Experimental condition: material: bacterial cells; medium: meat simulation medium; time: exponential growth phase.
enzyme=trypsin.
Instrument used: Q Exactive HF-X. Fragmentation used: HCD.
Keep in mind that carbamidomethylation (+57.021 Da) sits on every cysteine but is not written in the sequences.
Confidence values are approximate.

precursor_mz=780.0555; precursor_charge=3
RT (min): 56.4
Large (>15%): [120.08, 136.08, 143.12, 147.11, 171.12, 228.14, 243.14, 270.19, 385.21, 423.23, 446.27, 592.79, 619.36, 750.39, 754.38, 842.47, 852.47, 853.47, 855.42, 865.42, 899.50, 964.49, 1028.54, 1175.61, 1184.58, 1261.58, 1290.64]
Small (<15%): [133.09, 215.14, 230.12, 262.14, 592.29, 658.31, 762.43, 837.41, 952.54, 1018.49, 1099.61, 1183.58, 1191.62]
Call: RPNEWATYEGGLVDMPVFEK
How sure: 99%
Mods: none
Molecular formula: C106H156N26O32S
Monoisotopic mass: 2337.1100 Da
Precursor mass error: +14.8 ppm
Intensity explained: 39%
Bonds covered: 11 of 19
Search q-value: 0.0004
Protein: Cof-type HAD-IIB family hydrolase (BTBSAS_40133, A0A291KEW8)
Species: Brochothrix thermosphacta
Residues whose order the peaks leave open: R1-A6, P16-V17, F18-E19
Ion assignments: 147.11 -> y1, 423.23 -> y3, 619.36 -> y5, 750.39 -> y6, 865.42 -> y7, 964.49 -> y8, 1191.62 -> y11, 754.38 -> b6, 855.42 -> b7, 1018.49 -> b8, 1261.58 -> b11, 837.41 -> b7-H2O, 228.14 -> internal-GGL, 270.19 -> internal-GLV, 385.21 -> internal-GLVD, 120.08 -> immonium F, 136.08 -> immonium Y